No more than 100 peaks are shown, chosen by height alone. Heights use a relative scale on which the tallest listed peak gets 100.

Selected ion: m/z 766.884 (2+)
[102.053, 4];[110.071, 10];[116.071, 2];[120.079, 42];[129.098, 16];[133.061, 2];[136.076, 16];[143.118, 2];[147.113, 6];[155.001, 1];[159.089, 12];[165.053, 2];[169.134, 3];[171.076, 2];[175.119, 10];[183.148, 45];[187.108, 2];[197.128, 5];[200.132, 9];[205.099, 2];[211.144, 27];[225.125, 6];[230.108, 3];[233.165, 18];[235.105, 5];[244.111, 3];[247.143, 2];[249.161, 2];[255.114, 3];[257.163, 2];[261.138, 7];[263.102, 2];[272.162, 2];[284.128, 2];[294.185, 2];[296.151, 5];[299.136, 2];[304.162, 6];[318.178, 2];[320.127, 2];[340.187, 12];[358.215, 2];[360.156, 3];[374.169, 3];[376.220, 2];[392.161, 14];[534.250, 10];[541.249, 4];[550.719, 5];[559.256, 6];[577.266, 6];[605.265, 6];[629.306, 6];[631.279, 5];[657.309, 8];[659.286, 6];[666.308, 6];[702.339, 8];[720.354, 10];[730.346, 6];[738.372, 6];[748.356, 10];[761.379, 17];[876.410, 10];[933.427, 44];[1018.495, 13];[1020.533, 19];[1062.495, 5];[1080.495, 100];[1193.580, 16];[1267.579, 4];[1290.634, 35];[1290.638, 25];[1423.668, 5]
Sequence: [Acetyl]-SIPIFGDQVTEER - high, 99%
Mods: acetylation on the N-terminus
Molecular formula: C67H105N17O24
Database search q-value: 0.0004
Order taken from the database: S1-I2, Q8-V9, T10-E11
Labelled peaks:
y1: 175.119
y2: 304.162
y4: 534.250
y6: 761.379
y7: 876.410
y8: 933.427
y9: 1080.495
y10: 1193.580
y11: 1290.634
b3: 340.187
y9-H2O: 1062.495
b2-H2O: 225.125
a1: 102.053
int. IP-CO: 183.148
int. FG: 205.099
int. IP: 211.144
int. FGD: 320.127
int. PIF: 358.215
imm(F): 120.079

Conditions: Digestion protease: trypsin.